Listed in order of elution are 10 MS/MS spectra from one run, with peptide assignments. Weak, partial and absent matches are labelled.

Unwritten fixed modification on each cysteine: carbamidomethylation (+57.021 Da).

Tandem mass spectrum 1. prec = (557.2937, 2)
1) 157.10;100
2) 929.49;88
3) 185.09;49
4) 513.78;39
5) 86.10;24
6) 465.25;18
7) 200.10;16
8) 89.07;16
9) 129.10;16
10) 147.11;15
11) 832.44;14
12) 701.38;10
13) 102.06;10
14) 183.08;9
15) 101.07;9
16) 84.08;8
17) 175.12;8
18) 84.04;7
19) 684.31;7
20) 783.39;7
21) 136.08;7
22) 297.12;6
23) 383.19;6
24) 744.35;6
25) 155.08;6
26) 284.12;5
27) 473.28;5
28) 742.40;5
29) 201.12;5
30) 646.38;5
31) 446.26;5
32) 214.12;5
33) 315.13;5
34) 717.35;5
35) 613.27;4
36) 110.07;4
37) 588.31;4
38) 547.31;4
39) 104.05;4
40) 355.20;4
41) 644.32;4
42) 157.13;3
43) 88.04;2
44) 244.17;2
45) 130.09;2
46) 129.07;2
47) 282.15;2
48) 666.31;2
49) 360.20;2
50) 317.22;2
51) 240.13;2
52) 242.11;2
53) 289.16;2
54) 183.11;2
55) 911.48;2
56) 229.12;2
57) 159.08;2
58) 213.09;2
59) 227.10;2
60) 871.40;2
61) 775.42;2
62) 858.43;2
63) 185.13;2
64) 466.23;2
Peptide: SPPGQ(deam)VTEAVK
Assignment confidence: very strong
Protein: Aldo-keto reductase family 1 member B1 (AKR1B1, P15121) | Residues: 23-33
Ion assignments: 157.10 is a2; 929.49 is y9; 185.09 is b2; 513.78 is y10^2; 465.25 is y9^2; 129.10 is y1-H2O; 147.11 is y1; 832.44 is y8; 102.06 is imm E; 84.08 is imm K-NH3; 84.04 is imm E-H2O; 383.19 is internal PGQ(deam)V; 155.08 is internal PG; 284.12 is internal PGQ(deam); 201.12 is internal VT; 646.38 is y6; 446.26 is y4; 547.31 is y5; 130.09 is y1-NH3; 282.15 is b3; 317.22 is y3; 183.11 is internal VT-H2O; 911.48 is y9-H2O; 229.12 is internal Q(deam)V; 775.42 is y7

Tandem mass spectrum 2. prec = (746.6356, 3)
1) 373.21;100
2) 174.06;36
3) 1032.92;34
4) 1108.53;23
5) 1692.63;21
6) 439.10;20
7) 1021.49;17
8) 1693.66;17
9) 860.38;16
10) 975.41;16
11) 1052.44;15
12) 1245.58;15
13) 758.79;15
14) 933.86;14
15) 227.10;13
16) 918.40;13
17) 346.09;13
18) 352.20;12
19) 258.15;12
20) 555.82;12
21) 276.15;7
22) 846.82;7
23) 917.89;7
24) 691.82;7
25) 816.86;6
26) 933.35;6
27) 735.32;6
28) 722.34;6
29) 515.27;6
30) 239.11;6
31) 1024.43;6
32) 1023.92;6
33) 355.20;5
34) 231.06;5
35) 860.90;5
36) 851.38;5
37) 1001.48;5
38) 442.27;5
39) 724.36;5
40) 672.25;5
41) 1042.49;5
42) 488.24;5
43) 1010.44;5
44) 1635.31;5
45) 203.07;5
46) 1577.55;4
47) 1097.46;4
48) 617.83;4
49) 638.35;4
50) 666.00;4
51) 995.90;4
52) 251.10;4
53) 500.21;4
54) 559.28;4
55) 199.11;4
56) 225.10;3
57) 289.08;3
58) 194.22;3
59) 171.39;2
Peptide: (ac)-MDDDSYSHHSGLEYADPEK
Assignment confidence: very strong
Protein: Caveolin-2 (CAV2, P51636) | Residues: 14-32
Ion assignments: 373.21 is y3; 174.06 is b1; 1032.92 is y18^2; 1108.53 is y10; 1021.49 is y9; 860.38 is y15^2; 975.41 is y17^2; 1245.58 is y11; 758.79 is b13^2; 227.10 is internal PE; 918.40 is y16^2 isotope; 346.09 is internal DDD; 258.15 is y2-H2O; 276.15 is y2; 917.89 is y16^2; 691.82 is y12^2; 816.86 is y14^2; 933.35 is b16^2; 735.32 is y13^2; 722.34 is y6; 1023.92 is y18-H2O^2; 355.20 is y3-H2O; 231.06 is internal DD; 851.38 is y7; 488.24 is y4; 203.07 is internal DS; 251.10 is internal SY; 559.28 is y5; 199.11 is internal PE-CO; 225.10 is internal SH; 289.08 is b2

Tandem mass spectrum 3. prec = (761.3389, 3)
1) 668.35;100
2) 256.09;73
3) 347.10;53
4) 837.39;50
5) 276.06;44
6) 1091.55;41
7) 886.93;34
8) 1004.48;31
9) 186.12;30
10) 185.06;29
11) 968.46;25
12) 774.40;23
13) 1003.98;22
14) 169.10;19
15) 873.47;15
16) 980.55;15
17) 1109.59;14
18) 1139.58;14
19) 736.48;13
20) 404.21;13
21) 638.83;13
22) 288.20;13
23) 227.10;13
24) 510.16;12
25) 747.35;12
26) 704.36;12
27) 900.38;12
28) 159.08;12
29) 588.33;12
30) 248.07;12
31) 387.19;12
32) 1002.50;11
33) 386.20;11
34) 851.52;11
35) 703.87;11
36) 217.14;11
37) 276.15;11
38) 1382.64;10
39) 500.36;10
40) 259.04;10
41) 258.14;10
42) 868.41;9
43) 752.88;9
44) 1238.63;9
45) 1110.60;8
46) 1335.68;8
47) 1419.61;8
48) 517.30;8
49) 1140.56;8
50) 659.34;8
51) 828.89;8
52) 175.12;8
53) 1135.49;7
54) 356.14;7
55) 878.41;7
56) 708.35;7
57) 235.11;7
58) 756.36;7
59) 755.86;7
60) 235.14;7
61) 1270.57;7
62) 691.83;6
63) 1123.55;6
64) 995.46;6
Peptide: DCAYVYQNEHEVGEAIQEK
Assignment confidence: very strong
Protein: Aldo-keto reductase family 1 member B10 (AKR1B10, O60218) | Residues: 44-62
Ion assignments: 347.10 is b3; 837.39 is y14^2; 276.06 is b2; 886.93 is y15^2; 1004.48 is y17^2 isotope; 968.46 is y16^2; 774.40 is y7; 1003.98 is y17^2; 873.47 is y8; 1139.58 is y10; 404.21 is y3; 510.16 is b4; 747.35 is y13-NH3^2; 588.33 is y5; 248.07 is a2; 387.19 is y3-NH3; 1002.50 is y9; 386.20 is y3-H2O; 276.15 is y2; 1382.64 is y12; 258.14 is y2-H2O; 517.30 is y4; 828.89 is y14-NH3^2; 878.41 is y15-NH3^2; 235.11 is internal AY; 756.36 is y13^2 isotope; 755.86 is y13^2; 691.83 is y12^2; 995.46 is y17-NH3^2

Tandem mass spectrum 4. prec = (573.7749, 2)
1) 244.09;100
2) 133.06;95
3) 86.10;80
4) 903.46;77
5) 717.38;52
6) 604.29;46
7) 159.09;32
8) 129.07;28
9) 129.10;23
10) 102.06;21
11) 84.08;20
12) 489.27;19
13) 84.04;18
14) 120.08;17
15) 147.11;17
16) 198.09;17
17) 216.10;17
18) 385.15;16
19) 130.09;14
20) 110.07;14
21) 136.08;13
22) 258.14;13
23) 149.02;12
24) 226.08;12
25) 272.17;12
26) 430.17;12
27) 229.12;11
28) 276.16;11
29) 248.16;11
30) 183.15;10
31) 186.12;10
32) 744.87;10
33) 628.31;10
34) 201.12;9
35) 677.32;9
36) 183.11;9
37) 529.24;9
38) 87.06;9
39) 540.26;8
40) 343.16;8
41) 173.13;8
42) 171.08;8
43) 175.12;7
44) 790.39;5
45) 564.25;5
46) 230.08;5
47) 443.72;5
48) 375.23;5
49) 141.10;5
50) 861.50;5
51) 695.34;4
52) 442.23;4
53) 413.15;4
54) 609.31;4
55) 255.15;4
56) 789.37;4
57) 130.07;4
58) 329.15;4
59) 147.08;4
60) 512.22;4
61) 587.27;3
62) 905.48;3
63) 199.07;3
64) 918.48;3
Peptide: N(deam)QWIDNVEK
Assignment confidence: moderate
Other possibilities: NQ(deam)WIDNVEK, very weak
Protein: Vinculin (VCL, P18206) | Residues: 700-708
Ion assignments (top candidate): 244.09 is b2; 86.10 is imm L/I; 903.46 is y7; 717.38 is y6; 604.29 is y5; 159.09 is imm W; 129.10 is y1-H2O; 102.06 is imm E; 84.08 is imm K-NH3; 489.27 is y4; 84.04 is imm E-H2O; 147.11 is y1; 216.10 is a2; 130.09 is y1-NH3; 258.14 is y2-H2O; 226.08 is b2-H2O; 430.17 is b3; 229.12 is internal ID; 276.16 is y2; 201.12 is internal ID-CO; 87.06 is imm N; 343.16 is internal IDN; 230.08 is internal DN; 443.72 is y7-NH3^2; 375.23 is y3; 442.23 is internal IDNV; 413.15 is b3-NH3; 329.15 is internal DNV; 587.27 is y5-NH3

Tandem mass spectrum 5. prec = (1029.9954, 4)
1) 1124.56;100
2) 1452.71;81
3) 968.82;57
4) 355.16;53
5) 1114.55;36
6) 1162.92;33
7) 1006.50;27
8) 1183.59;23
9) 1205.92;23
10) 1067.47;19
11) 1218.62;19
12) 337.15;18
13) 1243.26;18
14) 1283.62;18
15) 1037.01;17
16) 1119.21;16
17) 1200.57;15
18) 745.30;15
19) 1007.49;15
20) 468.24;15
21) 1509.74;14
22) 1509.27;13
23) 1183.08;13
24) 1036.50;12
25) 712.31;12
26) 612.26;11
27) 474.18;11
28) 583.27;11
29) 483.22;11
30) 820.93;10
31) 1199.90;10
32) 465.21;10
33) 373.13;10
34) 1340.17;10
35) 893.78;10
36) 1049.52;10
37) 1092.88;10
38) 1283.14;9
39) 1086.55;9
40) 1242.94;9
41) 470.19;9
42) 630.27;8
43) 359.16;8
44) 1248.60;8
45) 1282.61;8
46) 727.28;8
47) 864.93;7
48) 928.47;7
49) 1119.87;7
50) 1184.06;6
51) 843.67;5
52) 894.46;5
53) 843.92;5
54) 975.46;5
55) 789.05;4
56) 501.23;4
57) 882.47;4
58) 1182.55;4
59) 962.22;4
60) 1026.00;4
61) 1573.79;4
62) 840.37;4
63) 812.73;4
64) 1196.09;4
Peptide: EAATQEDPEQLPELEAHGVSESEGEERPVAEEEILLR picked at isotope +1
Assignment confidence: strong
Protein: U3 small nucleolar RNA-associated protein 14 homolog A (UTP14A, Q9BVJ6) | Residues: 386-422
Ion assignments: 1124.56 is y30^3; 1452.71 is y26^2; 968.82 is y26^3; 355.16 is b4-H2O; 1114.55 is y20^2; 1162.92 is y31^3; 1006.50 is y27^3; 1183.59 is y21^2 isotope; 1205.92 is y32^3; 1218.62 is y22^2; 745.30 is b7; 468.24 is internal PEQL; 1509.27 is y27^2; 1183.08 is y21^2; 1036.50 is y18^2; 612.26 is b6-H2O; 474.18 is internal TQED; 483.22 is b5-H2O; 373.13 is internal QED; 1283.14 is y23^2; 470.19 is internal QEDP; 630.27 is b6; 359.16 is internal TQE; 1248.60 is y33^3; 727.28 is b7-H2O; 928.47 is y16^2; 789.05 is y21^3; 501.23 is b5; 812.73 is y22^3

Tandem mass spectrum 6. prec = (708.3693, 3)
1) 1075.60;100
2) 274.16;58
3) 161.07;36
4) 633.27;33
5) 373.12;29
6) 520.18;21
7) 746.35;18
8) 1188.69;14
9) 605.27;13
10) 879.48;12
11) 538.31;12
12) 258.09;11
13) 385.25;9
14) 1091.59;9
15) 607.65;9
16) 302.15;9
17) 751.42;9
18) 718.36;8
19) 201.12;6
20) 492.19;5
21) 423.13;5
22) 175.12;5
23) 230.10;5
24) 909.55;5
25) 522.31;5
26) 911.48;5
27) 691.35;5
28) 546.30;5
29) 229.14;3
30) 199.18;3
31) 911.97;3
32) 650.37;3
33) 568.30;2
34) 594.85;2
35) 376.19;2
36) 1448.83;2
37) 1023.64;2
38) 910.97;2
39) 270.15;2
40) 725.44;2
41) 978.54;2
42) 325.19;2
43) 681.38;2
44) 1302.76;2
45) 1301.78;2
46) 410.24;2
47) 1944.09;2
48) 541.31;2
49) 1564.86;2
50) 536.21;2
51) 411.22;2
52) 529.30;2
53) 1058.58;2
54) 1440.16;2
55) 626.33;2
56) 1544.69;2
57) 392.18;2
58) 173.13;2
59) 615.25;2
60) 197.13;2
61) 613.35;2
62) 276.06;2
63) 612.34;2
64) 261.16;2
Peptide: (ac)-M(ox)IPCDFLIPVQTQHPIR
Assignment confidence: strong
Protein: Glucose-6-phosphate isomerase (GPI, P06744) | Residues: 401-417
Ion assignments: 1075.60 is y9; 633.27 is internal PCDFL; 373.12 is internal PCD; 520.18 is internal PCDF; 746.35 is internal PCDFLI; 1188.69 is y10; 879.48 is y7; 538.31 is y9^2; 385.25 is y3; 607.65 is y15^3; 751.42 is y6; 423.13 is internal CDF; 175.12 is y1; 522.31 is y4; 911.48 is y15^2 isotope; 691.35 is internal PVQTQH; 650.37 is y5; 594.85 is y10^2; 376.19 is internal DFL; 1448.83 is y12; 910.97 is y15^2; 978.54 is y8; 325.19 is internal PVQ; 1301.78 is y11; 536.21 is internal CDFL; 529.30 is y9-H2O^2; 1058.58 is y9-NH3

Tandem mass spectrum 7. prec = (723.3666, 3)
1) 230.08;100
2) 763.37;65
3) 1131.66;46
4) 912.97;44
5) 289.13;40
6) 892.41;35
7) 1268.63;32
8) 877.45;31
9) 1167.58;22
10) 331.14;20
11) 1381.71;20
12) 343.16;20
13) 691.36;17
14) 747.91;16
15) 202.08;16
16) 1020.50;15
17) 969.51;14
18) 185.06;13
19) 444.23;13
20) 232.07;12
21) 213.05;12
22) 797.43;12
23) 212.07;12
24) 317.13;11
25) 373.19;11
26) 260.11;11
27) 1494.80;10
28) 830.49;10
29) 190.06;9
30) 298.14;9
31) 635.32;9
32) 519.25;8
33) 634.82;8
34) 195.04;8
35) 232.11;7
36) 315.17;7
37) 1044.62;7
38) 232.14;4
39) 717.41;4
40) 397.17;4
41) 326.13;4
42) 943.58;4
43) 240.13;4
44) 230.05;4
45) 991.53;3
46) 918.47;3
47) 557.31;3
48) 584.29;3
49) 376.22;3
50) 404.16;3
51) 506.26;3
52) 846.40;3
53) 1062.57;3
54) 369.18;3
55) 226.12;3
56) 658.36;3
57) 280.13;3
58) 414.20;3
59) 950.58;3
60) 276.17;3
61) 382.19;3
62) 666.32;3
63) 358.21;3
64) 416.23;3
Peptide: DNIACVILTFKEPFGTEGR picked at isotope +1
Assignment confidence: strong
Protein: Glucose-6-phosphate 1-dehydrogenase (G6PD, P11413) | Residues: 228-246
Ion assignments: 230.08 is b2; 763.37 is y7; 912.97 is y16^2; 892.41 is y8; 1268.63 is y11; 877.45 is y15^2; 1167.58 is y10; 331.14 is internal ACV; 1381.71 is y12; 343.16 is b3; 691.36 is y12^2; 747.91 is y13^2; 202.08 is a2; 1020.50 is y9; 969.51 is y17^2; 444.23 is internal IACV; 232.07 is internal AC; 213.05 is b2-NH3; 797.43 is y14^2; 212.07 is b2-H2O; 373.19 is internal CVI; 260.11 is internal CV; 1494.80 is y13; 519.25 is y5; 634.82 is y11^2; 232.11 is internal CV-CO; 315.17 is a3; 232.14 is y2; 397.17 is b4-NH3; 326.13 is b3-NH3; 584.29 is y10^2; 506.26 is internal TFKE; 414.20 is b4; 276.17 is internal FK; 382.19 is y7^2; 666.32 is y6

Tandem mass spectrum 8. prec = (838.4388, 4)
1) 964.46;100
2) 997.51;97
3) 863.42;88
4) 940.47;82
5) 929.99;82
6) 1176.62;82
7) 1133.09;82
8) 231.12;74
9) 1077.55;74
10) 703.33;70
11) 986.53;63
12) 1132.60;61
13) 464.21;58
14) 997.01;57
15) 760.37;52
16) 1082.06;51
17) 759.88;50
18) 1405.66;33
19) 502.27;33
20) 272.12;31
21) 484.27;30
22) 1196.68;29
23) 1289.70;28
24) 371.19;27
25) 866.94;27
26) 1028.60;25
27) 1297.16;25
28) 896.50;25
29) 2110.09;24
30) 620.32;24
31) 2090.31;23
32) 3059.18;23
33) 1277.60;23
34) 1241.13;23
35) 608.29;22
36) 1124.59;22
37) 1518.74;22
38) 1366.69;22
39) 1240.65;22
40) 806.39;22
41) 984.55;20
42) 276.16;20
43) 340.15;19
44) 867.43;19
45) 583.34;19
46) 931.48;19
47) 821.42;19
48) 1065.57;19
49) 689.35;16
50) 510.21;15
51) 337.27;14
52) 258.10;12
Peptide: MVVTAVGVNSQTGIIFTLLGAGGEEEEKKDEK picked at isotope +1
Assignment confidence: strong
Protein: Plasma membrane calcium-transporting ATPase 1 (ATP2B1, P20020) | Residues: 273-304
Ion assignments: 997.51 is y18^2 isotope; 940.47 is y17^2; 231.12 is b2; 703.33 is y13^2; 1132.60 is y21^2; 997.01 is y18^2; 760.37 is y14^2 isotope; 1082.06 is y20^2; 759.88 is y14^2; 1405.66 is y13; 502.27 is b5; 866.94 is y16^2; 1297.16 is y24^2; 1277.60 is y11; 1518.74 is y14; 1366.69 is y26-NH3^2; 276.16 is y2; 931.48 is y17-H2O^2

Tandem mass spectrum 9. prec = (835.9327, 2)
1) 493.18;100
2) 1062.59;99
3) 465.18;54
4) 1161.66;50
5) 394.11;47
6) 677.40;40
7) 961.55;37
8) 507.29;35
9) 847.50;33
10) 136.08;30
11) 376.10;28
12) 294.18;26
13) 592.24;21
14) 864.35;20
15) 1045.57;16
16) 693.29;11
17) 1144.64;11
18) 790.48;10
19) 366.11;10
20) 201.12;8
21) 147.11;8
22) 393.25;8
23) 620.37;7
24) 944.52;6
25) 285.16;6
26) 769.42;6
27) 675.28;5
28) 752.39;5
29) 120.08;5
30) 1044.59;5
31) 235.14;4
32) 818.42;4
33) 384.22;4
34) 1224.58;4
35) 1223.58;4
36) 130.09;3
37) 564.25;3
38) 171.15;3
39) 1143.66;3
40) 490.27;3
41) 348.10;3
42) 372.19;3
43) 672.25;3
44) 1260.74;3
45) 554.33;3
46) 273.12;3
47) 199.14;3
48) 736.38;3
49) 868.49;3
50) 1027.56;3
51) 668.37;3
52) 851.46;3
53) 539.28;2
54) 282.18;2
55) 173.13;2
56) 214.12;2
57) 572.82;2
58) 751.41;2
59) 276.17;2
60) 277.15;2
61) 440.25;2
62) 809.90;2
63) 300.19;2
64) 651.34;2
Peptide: CSYVVTNGLGINVFK
Assignment confidence: very strong
Protein: Nicotinamide phosphoribosyltransferase (NAMPT, P43490) | Residues: 401-415
Ion assignments: 1062.59 is y10; 1161.66 is y11; 677.40 is y6; 961.55 is y9; 507.29 is y4; 847.50 is y8; 136.08 is imm Y; 294.18 is y2; 864.35 is b8-NH3; 1045.57 is y10-NH3; 1144.64 is y11-NH3; 790.48 is y7; 201.12 is internal VT; 147.11 is y1; 393.25 is y3; 620.37 is y5; 944.52 is y9-NH3; 285.16 is internal NGL; 120.08 is imm F; 1044.59 is y10-H2O; 384.22 is internal GINV; 130.09 is y1-NH3; 171.15 is internal VV-CO; 1143.66 is y11-H2O; 490.27 is y4-NH3; 372.19 is internal VTNG; 1260.74 is y12; 273.12 is internal TNG; 199.14 is internal VV; 282.18 is internal VVT-H2O; 173.13 is internal VT-CO; 214.12 is internal NV; 572.82 is y11-NH3^2; 276.17 is y2-H2O; 277.15 is y2-NH3; 300.19 is internal VVT

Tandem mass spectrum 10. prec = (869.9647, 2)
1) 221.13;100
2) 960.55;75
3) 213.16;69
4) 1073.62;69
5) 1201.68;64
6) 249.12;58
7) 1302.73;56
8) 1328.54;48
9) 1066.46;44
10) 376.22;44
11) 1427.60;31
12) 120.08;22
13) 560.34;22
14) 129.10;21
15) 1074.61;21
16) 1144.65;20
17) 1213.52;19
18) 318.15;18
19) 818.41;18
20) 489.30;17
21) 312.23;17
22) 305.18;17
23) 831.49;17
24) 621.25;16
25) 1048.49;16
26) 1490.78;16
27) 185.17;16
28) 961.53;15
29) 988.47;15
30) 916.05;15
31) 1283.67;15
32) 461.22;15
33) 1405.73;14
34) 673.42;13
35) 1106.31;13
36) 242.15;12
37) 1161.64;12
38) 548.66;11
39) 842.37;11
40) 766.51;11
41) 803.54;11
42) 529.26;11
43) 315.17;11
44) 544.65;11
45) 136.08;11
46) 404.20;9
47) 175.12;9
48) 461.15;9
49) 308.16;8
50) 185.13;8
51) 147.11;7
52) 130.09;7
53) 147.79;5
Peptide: TFSTTGALESAIAIATGK
Assignment confidence: very strong
Protein: Pro-cathepsin H (CTSH, P09668) | Residues: 143-160
Ion assignments: 221.13 is a2; 960.55 is y10; 1073.62 is y11; 1201.68 is y13; 249.12 is b2; 1302.73 is y14; 376.22 is y4; 120.08 is imm F; 560.34 is y6; 129.10 is y1-H2O; 1144.65 is y12; 318.15 is b3-H2O; 489.30 is y5; 305.18 is y3; 831.49 is y9; 1048.49 is b11-H2O; 673.42 is y7; 242.15 is internal GAL; 308.16 is a3; 185.13 is internal AL; 147.11 is y1; 130.09 is y1-NH3

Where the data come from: The specimen is from Homo sapiens. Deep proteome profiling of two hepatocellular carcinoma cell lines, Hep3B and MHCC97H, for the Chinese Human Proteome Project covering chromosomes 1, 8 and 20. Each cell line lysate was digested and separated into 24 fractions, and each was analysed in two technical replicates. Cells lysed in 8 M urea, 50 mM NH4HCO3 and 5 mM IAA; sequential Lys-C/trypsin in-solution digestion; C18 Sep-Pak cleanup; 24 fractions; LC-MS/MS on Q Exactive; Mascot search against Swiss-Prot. Conditions of this sample: run type: fraction series; strain: MHCC97H; material: cells; health: hepatocellular carcinoma; method: Q Exactive, data-dependent LC-MS/MS; fraction: fraction 17. Fragmentation = HCD.